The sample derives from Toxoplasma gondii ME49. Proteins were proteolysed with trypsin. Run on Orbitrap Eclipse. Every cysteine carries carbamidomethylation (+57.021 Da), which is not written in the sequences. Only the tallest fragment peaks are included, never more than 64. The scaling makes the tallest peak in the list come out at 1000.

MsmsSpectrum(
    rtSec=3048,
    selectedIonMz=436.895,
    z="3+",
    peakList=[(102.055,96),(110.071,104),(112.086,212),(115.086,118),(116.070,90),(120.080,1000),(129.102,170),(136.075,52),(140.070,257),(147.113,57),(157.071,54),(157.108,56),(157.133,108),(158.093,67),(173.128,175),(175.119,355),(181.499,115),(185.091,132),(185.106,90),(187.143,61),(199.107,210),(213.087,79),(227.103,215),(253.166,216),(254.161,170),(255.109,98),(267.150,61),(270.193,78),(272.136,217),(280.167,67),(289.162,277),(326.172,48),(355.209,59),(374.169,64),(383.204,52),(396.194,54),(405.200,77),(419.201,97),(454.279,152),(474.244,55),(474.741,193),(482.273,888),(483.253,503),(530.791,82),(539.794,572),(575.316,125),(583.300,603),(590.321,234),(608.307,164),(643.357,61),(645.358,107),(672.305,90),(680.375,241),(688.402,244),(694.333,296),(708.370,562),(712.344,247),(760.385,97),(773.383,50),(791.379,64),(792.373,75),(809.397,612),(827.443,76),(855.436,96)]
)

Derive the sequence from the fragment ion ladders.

At charge 3+, a precursor m/z of 436.895 gives a neutral mass of 1307.663 Da.

Series: y; read from: C-terminus; start: water plus a proton (19.018):
y1 175.119: +156.101 = R
y2 289.162: +114.043 = N
y4 583.300: +294.138 = maybe F + F
y5 712.344: +129.044 = E
y6 809.397: +97.053 = P
Going from the last y ion to the whole peptide (MH+): 499.27 = a gap of unknown composition

Together the steps give [gap 499.27]PE[gap 294.138]NR, with each open stretch written as its mass.

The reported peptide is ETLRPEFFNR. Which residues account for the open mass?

499.27 = ETLR (calculated 499.275)
294.138 = FF (calculated 294.137)
Peptide mass: 1307.662 Da (calculated).

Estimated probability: 99%
Labelled peaks: 102.055 a1 | 112.086 immonium R-NH3 | 120.080 immonium F | 157.108 y1-H2O | 158.093 y1-NH3 | 175.119 y1 | 199.107 internal-PE-CO | 213.087 b2-H2O | 227.103 internal-PE | 254.161 internal-RP | 270.193 internal-LR | 272.136 y2-NH3 | 289.162 y2 | 326.172 b3-H2O | 374.169 internal-PEF | 383.204 internal-RPE | 396.194 y6-H2O(2+) | 405.200 y6(2+) | 419.201 y3-NH3 | 474.244 y7-H2O(2+) | 474.741 y7-NH3(2+) | 482.273 b4-H2O | 483.253 y7(2+) | 530.791 y8-H2O(2+) | 539.794 y8(2+) | 583.300 y4 | 590.321 y9(2+) | 694.333 y5-H2O | 708.370 b6-H2O | 712.344 y5 | 791.379 y6-H2O | 792.373 y6-NH3 | 809.397 y6 | 855.436 b7-H2O